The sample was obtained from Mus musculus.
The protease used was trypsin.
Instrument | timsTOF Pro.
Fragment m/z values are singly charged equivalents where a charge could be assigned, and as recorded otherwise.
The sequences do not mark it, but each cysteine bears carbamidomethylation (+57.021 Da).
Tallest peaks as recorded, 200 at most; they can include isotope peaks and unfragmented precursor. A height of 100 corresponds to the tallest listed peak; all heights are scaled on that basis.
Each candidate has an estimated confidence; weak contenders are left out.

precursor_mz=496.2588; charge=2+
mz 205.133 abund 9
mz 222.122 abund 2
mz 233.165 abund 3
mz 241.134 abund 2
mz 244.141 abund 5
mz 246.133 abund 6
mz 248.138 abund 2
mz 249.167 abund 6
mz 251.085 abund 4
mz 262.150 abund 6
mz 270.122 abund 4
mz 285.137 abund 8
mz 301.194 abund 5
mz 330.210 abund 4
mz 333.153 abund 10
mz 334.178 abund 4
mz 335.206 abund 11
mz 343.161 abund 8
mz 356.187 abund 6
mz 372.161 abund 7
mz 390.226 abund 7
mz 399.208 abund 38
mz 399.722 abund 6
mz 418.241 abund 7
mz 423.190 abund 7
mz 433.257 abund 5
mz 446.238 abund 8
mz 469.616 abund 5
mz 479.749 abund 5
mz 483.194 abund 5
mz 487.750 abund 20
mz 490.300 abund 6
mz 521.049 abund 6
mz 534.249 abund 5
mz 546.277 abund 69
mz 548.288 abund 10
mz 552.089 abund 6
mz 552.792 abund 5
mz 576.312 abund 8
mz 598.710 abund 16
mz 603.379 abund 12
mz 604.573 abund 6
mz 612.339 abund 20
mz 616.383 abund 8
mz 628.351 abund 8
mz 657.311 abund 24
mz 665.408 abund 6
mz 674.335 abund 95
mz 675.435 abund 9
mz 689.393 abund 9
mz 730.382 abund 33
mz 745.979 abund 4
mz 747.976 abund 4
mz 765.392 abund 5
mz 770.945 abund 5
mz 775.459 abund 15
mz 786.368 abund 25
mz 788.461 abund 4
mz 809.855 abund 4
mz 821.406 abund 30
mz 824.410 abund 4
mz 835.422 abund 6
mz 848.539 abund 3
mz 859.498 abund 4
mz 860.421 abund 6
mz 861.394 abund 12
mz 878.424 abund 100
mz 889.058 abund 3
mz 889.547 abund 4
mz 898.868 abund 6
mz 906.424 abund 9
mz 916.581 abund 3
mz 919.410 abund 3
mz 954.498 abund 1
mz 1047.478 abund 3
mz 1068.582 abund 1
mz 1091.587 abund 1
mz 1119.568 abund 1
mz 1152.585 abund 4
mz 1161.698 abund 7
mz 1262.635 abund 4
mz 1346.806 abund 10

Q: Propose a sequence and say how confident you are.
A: {"LGFQFHSR": "very strong"}

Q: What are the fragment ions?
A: 244.141 (y2-H2O), 262.150 (y2), 333.153 (int GFQ), 399.208 (y3), 418.241 (a4), 446.238 (b4), 546.277 (y4), 657.311 (y5-NH3), 674.335 (y5), 821.406 (y6), 860.421 (y7-H2O), 861.394 (y7-NH3), 878.424 (y7)

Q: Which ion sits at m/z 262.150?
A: mz=262.150; ion=y2; description=the last 2 residues (SR), charge 1+

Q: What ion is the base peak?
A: The peak at m/z 878.424 comes from y7, that is, the last 7 residues (GFQFHSR), charge 1+.